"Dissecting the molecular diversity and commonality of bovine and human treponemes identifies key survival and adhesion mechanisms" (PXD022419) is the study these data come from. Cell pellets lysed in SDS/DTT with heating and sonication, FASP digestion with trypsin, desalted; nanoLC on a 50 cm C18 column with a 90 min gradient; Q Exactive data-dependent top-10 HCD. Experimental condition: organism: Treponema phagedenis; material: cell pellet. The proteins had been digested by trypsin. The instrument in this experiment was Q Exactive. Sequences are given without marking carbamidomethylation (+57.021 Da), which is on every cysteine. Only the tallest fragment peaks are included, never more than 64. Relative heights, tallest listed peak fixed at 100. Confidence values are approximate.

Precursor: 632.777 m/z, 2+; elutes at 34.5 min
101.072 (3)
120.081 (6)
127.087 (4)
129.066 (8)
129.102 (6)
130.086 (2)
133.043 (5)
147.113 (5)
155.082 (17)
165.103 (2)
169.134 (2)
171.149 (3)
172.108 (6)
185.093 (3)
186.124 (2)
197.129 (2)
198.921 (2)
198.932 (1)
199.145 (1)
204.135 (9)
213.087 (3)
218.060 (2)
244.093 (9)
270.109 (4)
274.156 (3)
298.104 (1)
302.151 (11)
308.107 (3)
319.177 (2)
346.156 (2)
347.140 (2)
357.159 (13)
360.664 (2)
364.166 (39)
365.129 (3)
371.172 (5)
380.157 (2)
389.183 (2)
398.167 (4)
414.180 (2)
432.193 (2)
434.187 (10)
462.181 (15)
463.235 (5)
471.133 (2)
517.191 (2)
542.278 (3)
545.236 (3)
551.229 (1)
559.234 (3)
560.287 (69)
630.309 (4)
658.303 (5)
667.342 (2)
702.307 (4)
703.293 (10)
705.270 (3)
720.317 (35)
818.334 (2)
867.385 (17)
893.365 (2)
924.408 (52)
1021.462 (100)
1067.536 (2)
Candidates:
1. AGDPGFCPVCGK [0.99]
Mods: only the fixed ones | Elemental formula: C53H81N15O17S2 | Theoretical neutral mass: 1263.5376 Da | Backbone bonds with an ion: 10 of 11 | Protein match: Uncharacterized protein (FUT82_13680, A0A0B7GT74) | Observed mass: 1263.539 Da
Assigned peaks:
mz,ion
101.072,a(2)
120.081,imm F
127.087,internal PG-28
129.066,b(2)
129.102,y(1)-18
130.086,y(1)-17
133.043,imm C(cam)
147.113,y(1)
155.082,internal PG
169.134,internal PV-28
185.093,internal DP-28
186.124,y(2)-18
197.129,internal PV
204.135,y(2)
213.087,internal DP
218.060,internal CG
244.093,b(3)
270.109,internal GDP
302.151,internal PGF
308.107,internal FC
346.156,y(3)-18
347.140,y(3)-17
357.159,internal CPV
360.664,y(6)^2
364.166,y(3)
365.129,internal GFC
380.157,b(5)-18
398.167,b(5)
414.180,internal PVCG
462.181,internal PGFC
463.235,y(4)
517.191,internal CPVC
545.236,b(6)
559.234,internal PGFCP
560.287,y(5)
658.303,internal PGFCPV
703.293,y(6)-17
705.270,b(7)
720.317,y(6)
867.385,y(7)
924.408,y(8)
1021.462,y(9)